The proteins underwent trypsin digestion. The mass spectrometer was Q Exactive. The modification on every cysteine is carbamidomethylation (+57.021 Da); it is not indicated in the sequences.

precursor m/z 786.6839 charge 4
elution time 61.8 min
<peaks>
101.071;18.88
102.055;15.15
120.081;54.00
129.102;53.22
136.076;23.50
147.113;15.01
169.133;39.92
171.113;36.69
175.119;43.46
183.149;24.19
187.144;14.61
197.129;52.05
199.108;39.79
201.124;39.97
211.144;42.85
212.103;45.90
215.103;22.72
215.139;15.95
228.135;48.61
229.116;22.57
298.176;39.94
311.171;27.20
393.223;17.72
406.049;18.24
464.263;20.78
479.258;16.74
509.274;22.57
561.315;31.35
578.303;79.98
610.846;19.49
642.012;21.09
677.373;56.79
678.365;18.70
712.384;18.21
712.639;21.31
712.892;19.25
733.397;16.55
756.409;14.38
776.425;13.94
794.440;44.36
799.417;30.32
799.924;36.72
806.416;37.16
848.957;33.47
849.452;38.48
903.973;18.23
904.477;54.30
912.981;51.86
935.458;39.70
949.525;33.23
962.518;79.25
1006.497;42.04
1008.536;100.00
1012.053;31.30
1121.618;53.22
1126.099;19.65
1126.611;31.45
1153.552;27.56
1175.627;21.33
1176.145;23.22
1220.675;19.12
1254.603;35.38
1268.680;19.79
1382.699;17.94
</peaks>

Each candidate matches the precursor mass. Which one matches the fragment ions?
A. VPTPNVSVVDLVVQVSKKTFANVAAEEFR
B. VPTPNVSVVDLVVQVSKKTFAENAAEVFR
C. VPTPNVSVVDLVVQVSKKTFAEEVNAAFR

C, namely VPTPNVSVVDLVVQVSKKTFAEEVNAAFR. b and y ions matched in the spectrum: 23 for A, 25 for B and 28 for C.

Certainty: very strong
Matched peaks: immonium Q (101.071), immonium E (102.055), immonium F (120.081), a2 (169.133), int(PT-CO) (171.113), y1 (175.119), b2 (197.129), int(PT) (199.108), int(DL-CO) (201.124), int(PN) (212.103), int(VD) (215.103), int(VQ) (228.135), int(DL) (229.116), b3 (298.176), int(PNV) (311.171), y3 (393.223), y4 (464.263), b5 (509.274), y5 (578.303), y17+++ (642.012), y6 (677.373), b8-H2O (776.425), b8 (794.440), y14++ (799.417), y14++ 13C (799.924), y7 (806.416), y15++ (848.957), y15++ 13C (849.452), y16-H2O++ (903.973), y16-NH3++ (904.477), y16++ (912.981), y8 (935.458), y26+++ (949.525), y17++ (962.518), y9 (1006.497), b10 (1008.536), y18++ (1012.053), b11 (1121.618), y20++ (1126.099), y20++ 13C (1126.611), y10 (1153.552), y21++ (1175.627), b12 (1220.675), y11 (1254.603), y23++ (1268.680), y12 (1382.699)